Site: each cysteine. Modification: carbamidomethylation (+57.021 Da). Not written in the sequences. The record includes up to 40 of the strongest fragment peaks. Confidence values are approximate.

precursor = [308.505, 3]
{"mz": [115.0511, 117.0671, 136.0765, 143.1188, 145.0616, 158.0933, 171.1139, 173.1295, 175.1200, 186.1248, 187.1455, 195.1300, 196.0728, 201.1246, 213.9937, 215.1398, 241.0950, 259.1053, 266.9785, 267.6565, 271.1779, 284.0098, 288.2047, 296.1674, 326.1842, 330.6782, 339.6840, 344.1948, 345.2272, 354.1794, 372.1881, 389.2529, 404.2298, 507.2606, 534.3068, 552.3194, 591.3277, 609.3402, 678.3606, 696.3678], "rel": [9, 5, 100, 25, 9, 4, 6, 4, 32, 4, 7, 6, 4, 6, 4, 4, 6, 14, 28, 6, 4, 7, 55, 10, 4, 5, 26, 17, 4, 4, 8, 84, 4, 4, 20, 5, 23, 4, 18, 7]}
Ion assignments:
175.1200 y1
288.2047 y2
389.2529 y3
195.1300 y3++
552.3194 y4
609.3402 y5
696.3678 y6
115.0511 b2
372.1881 b5
158.0933 y1-NH3
271.1779 y2-NH3
186.1248 y3-H2O++
534.3068 y4-H2O
267.6565 y4-H2O++
591.3277 y5-H2O
296.1674 y5-H2O++
678.3606 y6-H2O
339.6840 y6-H2O++
354.1794 b5-H2O
344.1948 a5
117.0671 SG-CO internal
143.1188 GI-CO internal
145.0616 SG internal
171.1139 GI internal
173.1295 IS-CO internal
187.1455 TL-CO internal
201.1246 IS internal
215.1398 TL internal
136.0765 Y immonium
Leading candidate: GGISGYTLR
ID confidence: very high, 99%
Molecular formula: C40H66N12O13
Monoisotopic mass: 922.4872 Da
Backbone bonds with an ion: 7 of 8
Source protein: Coagulation factor XI (F11, P03951)
Position in protein: 364-372
Observed mass: 922.493 Da
Order taken from the database: none

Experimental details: The sample originates from Homo sapiens. Proteins were proteolysed with trypsin. Ion dissociation was performed by HCD.